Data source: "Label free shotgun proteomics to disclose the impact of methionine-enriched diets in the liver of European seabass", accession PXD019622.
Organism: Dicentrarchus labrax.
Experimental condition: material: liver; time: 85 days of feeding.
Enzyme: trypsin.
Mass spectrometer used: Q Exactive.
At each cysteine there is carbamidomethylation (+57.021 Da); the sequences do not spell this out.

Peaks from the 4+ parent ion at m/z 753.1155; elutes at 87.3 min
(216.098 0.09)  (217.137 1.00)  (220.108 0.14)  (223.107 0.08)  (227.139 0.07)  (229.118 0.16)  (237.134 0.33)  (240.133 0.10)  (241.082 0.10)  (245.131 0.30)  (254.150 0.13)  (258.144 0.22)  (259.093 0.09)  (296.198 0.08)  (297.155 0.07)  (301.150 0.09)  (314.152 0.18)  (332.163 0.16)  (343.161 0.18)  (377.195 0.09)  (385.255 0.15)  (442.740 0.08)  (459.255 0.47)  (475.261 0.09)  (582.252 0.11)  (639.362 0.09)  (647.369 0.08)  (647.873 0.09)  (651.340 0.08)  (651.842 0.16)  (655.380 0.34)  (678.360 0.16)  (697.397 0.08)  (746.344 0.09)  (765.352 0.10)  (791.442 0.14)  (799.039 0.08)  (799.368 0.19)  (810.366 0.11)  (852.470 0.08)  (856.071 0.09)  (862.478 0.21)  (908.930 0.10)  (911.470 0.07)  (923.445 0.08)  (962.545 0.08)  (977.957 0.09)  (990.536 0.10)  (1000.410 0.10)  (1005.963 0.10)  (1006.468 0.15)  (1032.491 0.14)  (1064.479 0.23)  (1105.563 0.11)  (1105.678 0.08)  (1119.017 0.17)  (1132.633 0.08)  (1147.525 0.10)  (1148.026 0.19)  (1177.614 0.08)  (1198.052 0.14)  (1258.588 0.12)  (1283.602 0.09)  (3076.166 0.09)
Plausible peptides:
1. MLSLGITGPEGHELCRPEEVEAEATQR (very likely, 90%)
Elemental formula: C125H205N37O45S2
Theoretical neutral mass: 3008.4332 Da
Precursor mass error: -0.1 ppm
Cleavages seen: 10 of 26
Measured neutral mass: 3008.433 Da
Peak annotations: a2 (217.137); int. SLG-H2O (240.133); b2 (245.131); int. SLG (258.144); int. ATQ (301.150); b3-H2O (314.152); b3 (332.163); y4 (475.261); y19+++ (746.344); y20+++ (765.352); y21+++ (799.039); y21+++ M+1 (799.368); b9-H2O (852.470); y15++ (908.930); y17++ (1005.963); y17++ M+1 (1006.468); y9 (1032.491); y19++ (1119.017); y20++ (1147.525); y20++ M+1 (1148.026); y21++ (1198.052); y11 (1258.588)